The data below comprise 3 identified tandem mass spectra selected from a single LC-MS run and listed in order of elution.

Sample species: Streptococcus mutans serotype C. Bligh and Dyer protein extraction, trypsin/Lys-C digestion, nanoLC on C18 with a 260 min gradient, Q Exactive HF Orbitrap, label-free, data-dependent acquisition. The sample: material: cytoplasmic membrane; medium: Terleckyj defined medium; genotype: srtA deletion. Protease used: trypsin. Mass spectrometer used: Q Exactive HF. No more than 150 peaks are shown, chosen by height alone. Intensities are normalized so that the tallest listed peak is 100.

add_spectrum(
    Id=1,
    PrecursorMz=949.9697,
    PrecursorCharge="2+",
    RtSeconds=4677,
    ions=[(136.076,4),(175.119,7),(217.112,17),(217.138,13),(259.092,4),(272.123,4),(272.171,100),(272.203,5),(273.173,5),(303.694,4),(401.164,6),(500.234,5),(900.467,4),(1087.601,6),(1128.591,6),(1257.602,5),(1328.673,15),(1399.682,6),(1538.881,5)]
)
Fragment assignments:
175.119,y1
259.092,internal EE
272.123,b3
272.171,y2
273.173,y2 iso1
401.164,b4
500.234,b5
900.467,y8
1128.591,y10
1328.673,y12
1399.682,y13
Possible identities:
1. AAEEVAAEDISVEVVDPR, good, 90%
Calculated monoisotopic mass: 1897.9269 Da
Source protein: Alpha-ketoacid dehydrogenase subunit beta (IGS65_008295, A0AAX1K1N5)
Protein positions: 223-240
Observed mass: 1897.925 Da

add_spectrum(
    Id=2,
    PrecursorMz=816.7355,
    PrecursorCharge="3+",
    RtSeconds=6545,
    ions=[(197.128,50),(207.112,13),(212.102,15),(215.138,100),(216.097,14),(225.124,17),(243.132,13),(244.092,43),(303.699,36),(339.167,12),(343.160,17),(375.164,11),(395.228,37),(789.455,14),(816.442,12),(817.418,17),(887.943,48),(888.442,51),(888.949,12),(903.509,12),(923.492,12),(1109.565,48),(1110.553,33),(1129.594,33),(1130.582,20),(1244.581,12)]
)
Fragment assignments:
212.102,internal PN
215.138,a2
216.097,internal NT
225.124,b2-H2O
243.132,b2
339.167,b3-H2O
375.164,internal PNY
395.228,y3
887.943,y13²⁺
888.442,y13²⁺ iso1
888.949,y13²⁺ iso2
923.492,y7
1109.565,y8
Possible identities:
1. EINTTDPNYYKWTQWIFTK, good, 90%
Calculated monoisotopic mass: 2447.1798 Da
Source protein: Leucine--tRNA ligase (leuS, Q8DS85)
Protein positions: 124-142
Observed mass: 2447.185 Da

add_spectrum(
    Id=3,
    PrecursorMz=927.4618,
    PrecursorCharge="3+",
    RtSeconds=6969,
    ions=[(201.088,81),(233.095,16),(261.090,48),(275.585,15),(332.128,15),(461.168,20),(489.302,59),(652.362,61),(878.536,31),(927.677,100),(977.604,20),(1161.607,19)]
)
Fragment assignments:
201.088,b2
233.095,internal EM-CO
261.090,internal EM
332.128,b3
461.168,b4
489.302,y4
652.362,y5
878.536,y7
977.604,y8
Possible identities:
1. AEMEYQQSESHLQELVLLYTQLK, good, 90%
Calculated monoisotopic mass: 2779.3738 Da
Source protein: Chromosome partition protein Smc (smc, A0AAX1K2Y6)
Protein positions: 729-751
Observed mass: 2779.364 Da